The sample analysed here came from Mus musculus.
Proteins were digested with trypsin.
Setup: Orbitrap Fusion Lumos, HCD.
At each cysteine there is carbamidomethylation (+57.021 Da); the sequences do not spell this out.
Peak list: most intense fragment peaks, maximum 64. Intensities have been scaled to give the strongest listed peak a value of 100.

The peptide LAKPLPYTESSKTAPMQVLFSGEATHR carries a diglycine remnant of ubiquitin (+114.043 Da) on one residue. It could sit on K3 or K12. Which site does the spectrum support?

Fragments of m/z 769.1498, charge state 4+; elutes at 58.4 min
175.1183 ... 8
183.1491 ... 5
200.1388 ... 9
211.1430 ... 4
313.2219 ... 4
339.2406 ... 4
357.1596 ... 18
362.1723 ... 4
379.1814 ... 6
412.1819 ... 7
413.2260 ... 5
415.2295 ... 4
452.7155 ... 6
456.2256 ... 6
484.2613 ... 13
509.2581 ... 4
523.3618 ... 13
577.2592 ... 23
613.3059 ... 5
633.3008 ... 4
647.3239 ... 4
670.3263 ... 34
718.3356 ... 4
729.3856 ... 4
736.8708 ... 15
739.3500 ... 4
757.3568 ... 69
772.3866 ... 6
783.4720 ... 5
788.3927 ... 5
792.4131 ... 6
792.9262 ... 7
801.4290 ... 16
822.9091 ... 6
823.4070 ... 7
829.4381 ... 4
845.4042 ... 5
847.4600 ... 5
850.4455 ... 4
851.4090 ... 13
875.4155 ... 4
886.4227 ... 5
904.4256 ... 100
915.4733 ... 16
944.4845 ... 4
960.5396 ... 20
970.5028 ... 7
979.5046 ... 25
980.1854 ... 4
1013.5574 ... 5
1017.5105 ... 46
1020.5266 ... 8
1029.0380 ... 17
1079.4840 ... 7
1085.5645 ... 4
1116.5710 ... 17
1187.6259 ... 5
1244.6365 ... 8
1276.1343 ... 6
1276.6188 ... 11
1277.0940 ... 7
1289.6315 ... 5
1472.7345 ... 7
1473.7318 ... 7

The modification must be on K12, not on K3, to fit b5 at 523.3618, b7 at 783.4720 and b11 at 1187.6259. The modified residue is K12: LAKPLPYTESSK(+114.04)TAPMQVLFSGEATHR.

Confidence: 0.99
Identified fragments:
175.1183 y1
183.1491 PL-CO internal
200.1388 AK internal
211.1430 PL internal
313.2219 b3
339.2406 KPL internal
357.1596 PMQ internal
362.1723 PYT internal
379.1814 y7 2+
413.2260 y3
415.2295 K(+114.04)TA internal
452.7155 y8 2+
456.2256 PMQV internal
484.2613 y4
509.2581 y9 2+
523.3618 b5
613.3059 y5
670.3263 y6
736.8708 y13 2+
739.3500 y7-H2O
757.3568 y7
772.3866 y14 2+
783.4720 b7
801.4290 b14 2+
822.9091 y15 2+
823.4070 y15 2+ M+1
886.4227 y8-H2O
904.4256 y8
915.4733 b16 2+
970.5028 b17-H2O 2+
979.5046 b17 2+
1013.5574 b9
1017.5105 y9
1020.5266 b18-NH3 2+
1029.0380 b18 2+
1116.5710 y10
1187.6259 b11
1244.6365 y11
1472.7345 y13
1473.7318 y13 M+1